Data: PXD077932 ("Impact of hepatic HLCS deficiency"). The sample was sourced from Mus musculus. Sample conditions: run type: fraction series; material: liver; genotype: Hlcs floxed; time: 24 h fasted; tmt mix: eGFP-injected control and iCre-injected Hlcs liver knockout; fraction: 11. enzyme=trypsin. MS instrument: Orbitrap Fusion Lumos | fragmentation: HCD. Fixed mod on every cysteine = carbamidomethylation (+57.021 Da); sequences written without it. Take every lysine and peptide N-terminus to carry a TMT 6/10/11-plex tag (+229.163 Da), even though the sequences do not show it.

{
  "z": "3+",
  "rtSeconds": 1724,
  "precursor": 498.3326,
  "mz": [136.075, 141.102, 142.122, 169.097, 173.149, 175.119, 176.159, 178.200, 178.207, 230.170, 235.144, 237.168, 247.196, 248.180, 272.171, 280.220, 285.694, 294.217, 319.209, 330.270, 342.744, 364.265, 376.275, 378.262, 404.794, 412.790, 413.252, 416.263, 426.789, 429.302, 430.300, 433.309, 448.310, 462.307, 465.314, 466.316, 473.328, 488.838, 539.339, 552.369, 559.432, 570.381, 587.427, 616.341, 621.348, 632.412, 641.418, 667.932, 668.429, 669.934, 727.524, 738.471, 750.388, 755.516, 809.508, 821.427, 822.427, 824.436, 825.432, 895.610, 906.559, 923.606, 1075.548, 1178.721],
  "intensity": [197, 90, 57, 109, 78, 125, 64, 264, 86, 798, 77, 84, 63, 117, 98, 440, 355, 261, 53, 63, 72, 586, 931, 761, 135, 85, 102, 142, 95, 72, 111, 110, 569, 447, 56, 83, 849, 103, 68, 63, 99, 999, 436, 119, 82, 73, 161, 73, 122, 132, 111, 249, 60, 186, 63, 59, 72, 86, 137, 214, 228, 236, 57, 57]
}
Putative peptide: KPAPAPPK
Chance of being right: 99%
PTMs: only the fixed ones
Precursor error: +0.9 ppm
Matched intensity: 61%
Bonds covered: 7 of 7
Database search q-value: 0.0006
Taxon: Mus musculus
Precursor neutral mass: 1491.976 Da
Stretches of unproven order: none
Labelled peaks: 141.102 -> internal-PA-CO, 169.097 -> internal-PA, 230.170 -> tag ion, 237.168 -> y2++, 285.694 -> y3++, 294.217 -> b1++, 342.744 -> b2++, 376.275 -> y1, 378.262 -> b3++, 426.789 -> b4++, 462.307 -> b5++, 473.328 -> y2, 552.369 -> y3-H2O, 559.432 -> a1, 570.381 -> y3, 587.427 -> b1, 641.418 -> y4, 727.524 -> a3, 738.471 -> y5, 755.516 -> b3, 809.508 -> y6, 895.610 -> a5, 906.559 -> y7, 923.606 -> b5